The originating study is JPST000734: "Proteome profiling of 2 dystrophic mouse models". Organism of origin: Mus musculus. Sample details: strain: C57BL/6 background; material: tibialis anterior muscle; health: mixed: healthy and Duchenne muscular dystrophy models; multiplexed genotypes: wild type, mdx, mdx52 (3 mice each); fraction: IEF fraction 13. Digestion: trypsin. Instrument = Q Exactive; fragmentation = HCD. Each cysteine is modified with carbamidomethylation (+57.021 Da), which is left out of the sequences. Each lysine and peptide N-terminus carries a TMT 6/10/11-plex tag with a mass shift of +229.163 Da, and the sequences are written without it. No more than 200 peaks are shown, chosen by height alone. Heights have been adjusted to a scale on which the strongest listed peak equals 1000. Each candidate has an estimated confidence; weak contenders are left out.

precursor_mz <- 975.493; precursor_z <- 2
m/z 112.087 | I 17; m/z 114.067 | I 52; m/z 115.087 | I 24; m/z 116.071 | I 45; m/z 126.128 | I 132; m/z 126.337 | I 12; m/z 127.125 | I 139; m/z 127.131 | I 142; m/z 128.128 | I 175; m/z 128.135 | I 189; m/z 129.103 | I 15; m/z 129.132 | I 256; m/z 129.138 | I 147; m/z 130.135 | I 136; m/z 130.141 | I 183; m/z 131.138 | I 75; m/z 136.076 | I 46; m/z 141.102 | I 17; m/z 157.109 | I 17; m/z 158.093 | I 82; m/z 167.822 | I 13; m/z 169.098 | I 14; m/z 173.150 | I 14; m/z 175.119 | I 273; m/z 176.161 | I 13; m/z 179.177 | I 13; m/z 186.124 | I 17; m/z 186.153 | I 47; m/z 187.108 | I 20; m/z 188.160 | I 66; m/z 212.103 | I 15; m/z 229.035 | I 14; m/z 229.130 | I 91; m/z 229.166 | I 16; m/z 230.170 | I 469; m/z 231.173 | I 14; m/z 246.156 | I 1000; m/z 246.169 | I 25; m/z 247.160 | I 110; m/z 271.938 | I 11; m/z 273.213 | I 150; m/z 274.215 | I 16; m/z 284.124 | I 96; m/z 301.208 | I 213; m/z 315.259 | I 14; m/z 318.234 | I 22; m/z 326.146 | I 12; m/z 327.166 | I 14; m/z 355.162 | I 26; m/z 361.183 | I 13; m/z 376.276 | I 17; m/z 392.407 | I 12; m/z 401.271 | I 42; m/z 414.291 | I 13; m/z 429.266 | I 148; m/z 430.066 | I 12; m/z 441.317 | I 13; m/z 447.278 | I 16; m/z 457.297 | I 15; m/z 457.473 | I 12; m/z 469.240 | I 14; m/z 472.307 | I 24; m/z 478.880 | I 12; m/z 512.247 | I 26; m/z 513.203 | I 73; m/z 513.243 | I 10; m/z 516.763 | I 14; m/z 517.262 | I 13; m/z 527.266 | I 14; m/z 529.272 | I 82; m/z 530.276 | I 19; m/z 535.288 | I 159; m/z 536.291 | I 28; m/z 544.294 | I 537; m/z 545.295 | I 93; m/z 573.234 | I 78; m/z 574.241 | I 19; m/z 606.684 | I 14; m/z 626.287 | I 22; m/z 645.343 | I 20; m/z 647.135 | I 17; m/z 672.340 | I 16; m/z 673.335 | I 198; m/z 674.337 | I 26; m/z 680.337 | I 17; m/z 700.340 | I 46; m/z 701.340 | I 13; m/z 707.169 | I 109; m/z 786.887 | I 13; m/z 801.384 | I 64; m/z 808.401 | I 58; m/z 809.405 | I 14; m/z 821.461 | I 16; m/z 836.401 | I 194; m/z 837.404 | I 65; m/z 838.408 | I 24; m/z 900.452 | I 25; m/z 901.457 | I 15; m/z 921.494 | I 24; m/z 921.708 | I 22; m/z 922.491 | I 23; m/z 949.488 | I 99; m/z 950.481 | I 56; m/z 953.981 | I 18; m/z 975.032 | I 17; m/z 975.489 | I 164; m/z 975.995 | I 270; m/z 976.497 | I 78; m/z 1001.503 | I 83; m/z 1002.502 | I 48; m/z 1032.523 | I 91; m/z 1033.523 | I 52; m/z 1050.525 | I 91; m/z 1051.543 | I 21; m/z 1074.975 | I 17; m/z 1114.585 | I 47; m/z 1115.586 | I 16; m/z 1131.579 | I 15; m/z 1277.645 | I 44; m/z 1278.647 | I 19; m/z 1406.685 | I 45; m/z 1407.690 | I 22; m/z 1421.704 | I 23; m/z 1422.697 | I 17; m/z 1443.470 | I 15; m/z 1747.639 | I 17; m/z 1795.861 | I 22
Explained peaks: {"246.156": "y2", "544.294": "b3", "230.170": "whole tag", "175.119": "y1", "975.995": "p^2 iso1", "129.132": "reporter ion", "301.208": "b1", "673.335": "b4", "836.401": "b5", "128.135": "reporter ion", "130.141": "reporter ion", "128.128": "reporter ion", "975.489": "p^2", "273.213": "a1", "429.266": "b2", "129.138": "reporter ion", "127.131": "reporter ion", "127.125": "reporter ion", "130.135": "reporter ion", "126.128": "reporter ion", "247.160": "y2 iso1", "949.488": "b6", "284.124": "internal-PAD", "545.295": "b3 iso1", "1032.523": "b7-H2O", "229.130": "y2-NH3", "1050.525": "b7", "1001.503": "y10", "158.093": "y1-NH3", "529.272": "y5", "976.497": "p^2 iso2", "131.138": "reporter ion", "837.404": "b5 iso1", "801.384": "y8", "808.401": "a5", "1033.523": "b7-H2O iso1", "1002.502": "y10 iso1", "1114.585": "y11", "136.076": "imm(Y)", "700.340": "y7", "1406.685": "y13", "1277.645": "y12", "401.271": "a2", "355.162": "internal-PADA", "674.337": "b4 iso1", "512.247": "y5-NH3", "900.452": "y9", "921.494": "a6", "838.408": "b5 iso2", "1421.704": "b11", "922.491": "a6 iso1", "1407.690": "y13 iso1", "626.287": "y6-NH3", "645.343": "a4", "530.276": "y5 iso1", "1278.647": "y12 iso1", "1422.697": "b11 iso1", "141.102": "internal-PA-CO", "112.087": "imm(R-NH3)", "157.109": "y1-H2O", "1115.586": "y11 iso1", "274.215": "a1 iso1", "1131.579": "b8-H2O", "901.457": "y9 iso1", "212.103": "internal-NP", "169.098": "internal-PA", "231.173": "whole tag iso1", "809.405": "a5 iso1", "527.266": "b3-NH3", "701.340": "y7 iso1", "361.183": "y3"}
Best match: AQDEYLTVTGNPADAR
Reliability: very strong, 99%
Chemical formula: C80[13C]4H133N22[15N]O30; Calculated mass: 1948.9693 Da; Share of listed intensity explained: 83%; Bond coverage: 13 of 15; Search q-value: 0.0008; Protein match: Beta/gamma crystallin domain-containing protein 3 (Crybg3, Q80W49); Location: 881-896; Measured neutral mass: 1948.971 Da; Order taken from the database: G10-N11, P12-A13